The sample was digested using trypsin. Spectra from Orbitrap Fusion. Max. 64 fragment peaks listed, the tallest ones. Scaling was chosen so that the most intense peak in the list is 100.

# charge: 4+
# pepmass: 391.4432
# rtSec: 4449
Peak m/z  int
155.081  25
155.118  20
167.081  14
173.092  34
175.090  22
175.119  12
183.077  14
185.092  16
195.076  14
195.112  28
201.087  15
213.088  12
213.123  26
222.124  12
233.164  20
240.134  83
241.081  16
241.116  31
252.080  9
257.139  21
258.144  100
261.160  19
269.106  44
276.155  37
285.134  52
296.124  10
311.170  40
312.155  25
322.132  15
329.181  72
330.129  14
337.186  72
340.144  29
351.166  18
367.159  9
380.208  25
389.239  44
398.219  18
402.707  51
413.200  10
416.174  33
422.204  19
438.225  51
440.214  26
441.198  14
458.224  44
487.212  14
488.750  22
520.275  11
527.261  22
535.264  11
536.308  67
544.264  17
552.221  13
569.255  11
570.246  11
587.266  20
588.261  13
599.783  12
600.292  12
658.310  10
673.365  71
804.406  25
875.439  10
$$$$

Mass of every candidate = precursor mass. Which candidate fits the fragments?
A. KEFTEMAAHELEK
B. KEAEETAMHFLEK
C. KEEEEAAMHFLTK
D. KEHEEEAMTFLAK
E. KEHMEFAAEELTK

Answer: B
b and y ions matched in the spectrum: 3 for A, 14 for B, 2 for C, 1 for D and 2 for E.

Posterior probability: 0.99
Marked peaks:
  258.14 b2
  240.13 b2-H2O
  337.19 y5++
  329.18 b3
  673.37 y5
  536.31 y4
  285.13 b5-H2O++
  402.71 y6++
  438.23 y7++
  458.22 b4
  269.11 int(MH)
  389.24 y3
  311.17 b3-H2O
  276.16 y2
  173.09 int(TA)
  416.17 int(MHF)
  241.12 b2-NH3
  340.14 int(AMH)
  440.21 b4-H2O
  312.16 b3-NH3
  155.08 int(TA-H2O)
  804.41 y6
  488.75 y8++
  527.26 int(HFLE)
  233.16 int(FL-CO)
  587.27 b5
  261.16 int(FL)
  398.22 int(HFL)
  544.26 y9-H2O++
  201.09 int(EA)
  487.21 int(AMHF)
  441.20 b4-NH3
  183.08 int(EA-H2O)
  330.13 int(EAE)
  569.26 b5-H2O
  875.44 y7